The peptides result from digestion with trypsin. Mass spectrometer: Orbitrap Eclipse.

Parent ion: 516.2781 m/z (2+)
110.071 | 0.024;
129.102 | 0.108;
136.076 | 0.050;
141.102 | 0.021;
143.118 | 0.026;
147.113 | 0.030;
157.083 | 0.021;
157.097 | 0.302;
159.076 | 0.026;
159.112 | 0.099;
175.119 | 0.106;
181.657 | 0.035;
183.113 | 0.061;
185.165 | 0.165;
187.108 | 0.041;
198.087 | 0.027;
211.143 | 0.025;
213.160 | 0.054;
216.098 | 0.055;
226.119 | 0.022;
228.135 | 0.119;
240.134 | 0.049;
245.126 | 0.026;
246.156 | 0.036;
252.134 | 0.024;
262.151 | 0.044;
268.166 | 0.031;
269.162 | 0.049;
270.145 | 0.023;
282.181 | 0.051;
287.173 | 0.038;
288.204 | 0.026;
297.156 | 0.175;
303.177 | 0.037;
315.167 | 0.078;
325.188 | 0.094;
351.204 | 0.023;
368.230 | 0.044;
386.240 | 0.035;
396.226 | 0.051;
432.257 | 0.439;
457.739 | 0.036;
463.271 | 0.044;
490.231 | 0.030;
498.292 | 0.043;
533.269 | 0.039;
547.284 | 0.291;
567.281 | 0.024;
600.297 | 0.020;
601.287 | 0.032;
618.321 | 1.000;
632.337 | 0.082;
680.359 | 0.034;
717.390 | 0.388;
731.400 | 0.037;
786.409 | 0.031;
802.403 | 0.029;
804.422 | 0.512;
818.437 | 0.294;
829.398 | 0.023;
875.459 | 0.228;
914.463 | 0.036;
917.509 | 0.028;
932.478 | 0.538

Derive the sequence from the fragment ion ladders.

Taking the precursor at m/z 516.2781 with its charge of 2+, we get a neutral mass of 1030.542 Da.

We read the y series from the C-terminus, starting from water plus a proton (19.018):
y1 175.119: +156.101 = R
y2 262.151: +87.032 = S
y4 432.257: +170.106 = a gap that fits A + V, or G + L/I (order open)
y5 547.284: +115.027 = D
y6 618.321: +71.037 = A
y7 717.390: +99.069 = V
y8 804.422: +87.032 = S
y9 875.459: +71.037 = A
y10 932.478: +57.019 = G
MH+ exceeds the last y ion by 99.07, corresponding to V

Take a proton (1.007) as the start and read the b series from the N-terminus:
b(n) 157.097: +156.090 = a gap that fits R, or G + V (order open)
b(n) 228.135: +71.038 = A
b(n) 315.167: +87.032 = S
b(n) 600.297: +285.130 = a gap that fits E + R, or V + W (order open)

That gives VGASVAD{170.106}SR; these steps do not settle the rest.

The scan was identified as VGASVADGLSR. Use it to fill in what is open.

170.106 = GL (calculated 170.106)
Calculated mass 1030.541 Da; observed 1030.542 Da.

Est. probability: 0.99
Assigned peaks: 175.119 -> y1 +R, 262.151 -> y2 +S, 432.257 -> y4 +GL, 547.284 -> y5 +D, 618.321 -> y6 +A, 717.390 -> y7 +V, 804.422 -> y8 +S, 875.459 -> y9 +A, 932.478 -> y10 +G, 157.097 -> b2 +VG, 228.135 -> b3 +A, 315.167 -> b4 +S, 600.297 -> b7 +VAD, 245.126 -> y2-17, 786.409 -> y8-18, 914.463 -> y10-18, 457.739 -> y10-18^2, 297.156 -> b4-18, 396.226 -> b5-18, 129.102 -> a2, 287.173 -> a4, 159.076 -> AS internal, 159.112 -> SV-28 internal, 187.108 -> SV internal, 198.087 -> GAS-18 internal, 216.098 -> GAS internal
Likely also present: IVSVVTEQR (2+, m/z 515.80): 213.160 -> b2, 303.177 -> y2, 533.269 -> y4, 632.337 -> y5, 818.437 -> y7, 917.509 -> y8